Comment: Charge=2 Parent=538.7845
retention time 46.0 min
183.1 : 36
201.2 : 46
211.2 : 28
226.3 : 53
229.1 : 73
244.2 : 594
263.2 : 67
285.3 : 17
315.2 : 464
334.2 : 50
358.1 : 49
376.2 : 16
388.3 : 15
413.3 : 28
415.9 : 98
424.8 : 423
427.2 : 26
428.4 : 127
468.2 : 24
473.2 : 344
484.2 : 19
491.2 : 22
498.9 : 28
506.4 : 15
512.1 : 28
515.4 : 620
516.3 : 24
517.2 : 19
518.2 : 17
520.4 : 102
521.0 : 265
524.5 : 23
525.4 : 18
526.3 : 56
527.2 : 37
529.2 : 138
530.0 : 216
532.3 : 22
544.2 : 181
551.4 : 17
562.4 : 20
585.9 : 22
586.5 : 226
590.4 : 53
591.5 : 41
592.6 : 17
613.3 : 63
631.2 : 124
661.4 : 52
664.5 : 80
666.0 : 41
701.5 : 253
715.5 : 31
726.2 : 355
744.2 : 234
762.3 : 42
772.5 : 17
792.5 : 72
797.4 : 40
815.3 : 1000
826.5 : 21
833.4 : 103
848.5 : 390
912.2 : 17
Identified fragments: 244.2 (y(2)); 315.2 (y(3)); 428.4 (y(4)); 515.4 (y(5)); 586.5 (y(6)); 701.5 (y(7)); 848.5 (y(8)); 424.8 (y(8)^2+); 229.1 (b(2)); 376.2 (b(3)); 491.2 (b(4)); 762.3 (b(7)); 833.4 (b(8)); 415.9 (y(8)-18^2+); 211.2 (b(2)-18); 473.2 (b(4)-18); 544.2 (b(5)-18); 631.2 (b(6)-18); 201.2 (a(2)); 530.0 (p-18^2+); 516.3 (y(5) M+1)
Best candidate: EVFDASLAPK
Reliability: 99%
PTMs: none | Formula: C49H77N11O16 | Theoretical neutral mass: 1075.5550 Da | Precursor mass error: -0.5 ppm | Explained intensity: 57% | Backbone bonds with an ion: 7 of 9 | Source protein: Glutaminase (glsA, Q8A4M8) | Species: Bacteroides thetaiotaomicron | Order not shown by the fragments: E1-V2, P9-K10

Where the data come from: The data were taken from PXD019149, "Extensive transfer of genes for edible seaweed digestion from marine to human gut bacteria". Source species: Bacteroides thetaiotaomicron. Recorded for this sample: strain: 3731. The sample was digested using trypsin. Precursors were fragmented using CID; instrument: LTQ Orbitrap Classic. MS2 resolution: low (0.5 m/z tolerance).